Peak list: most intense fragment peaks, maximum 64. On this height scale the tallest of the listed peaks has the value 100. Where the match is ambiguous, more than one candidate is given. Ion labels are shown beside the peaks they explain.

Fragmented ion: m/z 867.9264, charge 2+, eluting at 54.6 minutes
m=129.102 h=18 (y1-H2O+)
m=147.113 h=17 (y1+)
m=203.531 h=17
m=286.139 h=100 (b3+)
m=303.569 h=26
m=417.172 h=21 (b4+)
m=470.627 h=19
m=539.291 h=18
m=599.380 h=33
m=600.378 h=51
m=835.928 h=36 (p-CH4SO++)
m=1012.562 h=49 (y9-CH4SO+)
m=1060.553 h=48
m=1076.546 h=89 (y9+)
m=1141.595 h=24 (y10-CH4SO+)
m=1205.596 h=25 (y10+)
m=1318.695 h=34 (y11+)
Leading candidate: ADVMLEPFRPGVM[Oxidation]EK - 90%
Chemical formula: C76H123N19O23S2 | Calculated mass: 1733.8481 Da | Mass error: -5.7 ppm | Matched intensity: 66% | Backbone bonds with an ion: 5 of 14 | Neutral mass: 1733.838 Da | Residues whose order the peaks leave open: A1-V3, P7-E14

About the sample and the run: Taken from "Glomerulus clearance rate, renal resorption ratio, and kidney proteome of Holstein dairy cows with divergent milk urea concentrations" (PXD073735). The sample analysed here came from Bos taurus. Digestion protease: trypsin. Instrument used: Q Exactive HF.